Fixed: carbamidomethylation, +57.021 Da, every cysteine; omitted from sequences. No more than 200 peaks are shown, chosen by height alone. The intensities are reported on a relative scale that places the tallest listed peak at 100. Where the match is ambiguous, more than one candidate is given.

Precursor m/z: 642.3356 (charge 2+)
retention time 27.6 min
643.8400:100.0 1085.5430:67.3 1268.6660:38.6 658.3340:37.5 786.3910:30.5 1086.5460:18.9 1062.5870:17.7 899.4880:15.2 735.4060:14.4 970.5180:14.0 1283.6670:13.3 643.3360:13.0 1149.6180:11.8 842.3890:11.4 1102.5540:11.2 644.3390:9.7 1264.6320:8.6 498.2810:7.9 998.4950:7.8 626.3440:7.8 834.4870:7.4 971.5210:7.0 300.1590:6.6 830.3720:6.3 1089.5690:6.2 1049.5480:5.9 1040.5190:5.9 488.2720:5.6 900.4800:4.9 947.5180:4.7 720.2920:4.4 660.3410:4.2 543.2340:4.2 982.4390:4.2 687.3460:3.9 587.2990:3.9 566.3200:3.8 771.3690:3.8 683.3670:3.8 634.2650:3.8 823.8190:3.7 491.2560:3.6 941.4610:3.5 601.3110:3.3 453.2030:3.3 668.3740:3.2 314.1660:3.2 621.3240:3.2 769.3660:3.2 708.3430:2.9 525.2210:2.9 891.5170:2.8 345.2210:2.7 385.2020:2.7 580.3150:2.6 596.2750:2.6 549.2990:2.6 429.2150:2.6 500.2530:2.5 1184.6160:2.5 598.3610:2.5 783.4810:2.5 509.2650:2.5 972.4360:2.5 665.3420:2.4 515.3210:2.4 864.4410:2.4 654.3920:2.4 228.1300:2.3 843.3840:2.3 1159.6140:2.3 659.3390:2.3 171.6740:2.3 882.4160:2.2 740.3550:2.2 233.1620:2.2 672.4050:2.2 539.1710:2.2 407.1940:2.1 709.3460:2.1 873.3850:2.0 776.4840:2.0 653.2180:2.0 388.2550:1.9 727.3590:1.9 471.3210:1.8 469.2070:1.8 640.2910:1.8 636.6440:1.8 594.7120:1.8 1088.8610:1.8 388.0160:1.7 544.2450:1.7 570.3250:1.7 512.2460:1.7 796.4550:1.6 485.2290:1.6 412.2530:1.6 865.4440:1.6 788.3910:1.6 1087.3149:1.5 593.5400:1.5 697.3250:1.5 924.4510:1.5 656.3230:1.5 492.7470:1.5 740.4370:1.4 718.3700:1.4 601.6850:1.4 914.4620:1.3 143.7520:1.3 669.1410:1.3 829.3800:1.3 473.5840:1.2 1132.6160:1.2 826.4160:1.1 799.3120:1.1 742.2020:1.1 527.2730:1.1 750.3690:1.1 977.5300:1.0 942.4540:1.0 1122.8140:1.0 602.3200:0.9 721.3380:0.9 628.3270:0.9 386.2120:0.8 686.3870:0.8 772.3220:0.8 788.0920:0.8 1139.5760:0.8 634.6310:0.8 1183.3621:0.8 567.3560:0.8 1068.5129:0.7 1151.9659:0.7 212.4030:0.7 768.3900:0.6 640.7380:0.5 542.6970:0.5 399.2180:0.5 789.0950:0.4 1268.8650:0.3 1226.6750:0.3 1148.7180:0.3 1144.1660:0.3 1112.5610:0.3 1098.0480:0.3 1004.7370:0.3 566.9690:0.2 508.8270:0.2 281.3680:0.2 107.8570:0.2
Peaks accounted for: 314.1660 b3, 385.2020 b4, 399.2180 int VDAL, 412.2530 int LQGL, 498.2810 b5, 601.3110 y5, 602.3200 y5 13C, 626.3440 b6, 658.3340 y6, 659.3390 y6 13C, 683.3670 b7, 768.3900 y7-H2O, 769.3660 y7-NH3, 786.3910 y7, 796.4550 b8, 899.4880 y8, 970.5180 y9, 971.5210 y9 13C, 1040.5190 b10, 1068.5129 y10-NH3, 1085.5430 y10, 1086.5460 y10 13C, 1184.6160 y11, 1283.6670 prec
Leading candidate: VVDALQGLEDPK (very strong, 99%)
Modified residues: none; Formula: C56H94N14O20; Precursor mass error: -15.8 ppm; Matched intensity: 34%; Backbone bonds with an ion: 9 of 11; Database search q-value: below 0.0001

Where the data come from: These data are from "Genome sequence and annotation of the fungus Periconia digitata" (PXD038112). The sample originates from Periconia digitata. Sample conditions: strain: Y3 (CNCM I-4278); material: mycelium. The protein sample was treated with trypsin for digestion. MS used: timsTOF Pro.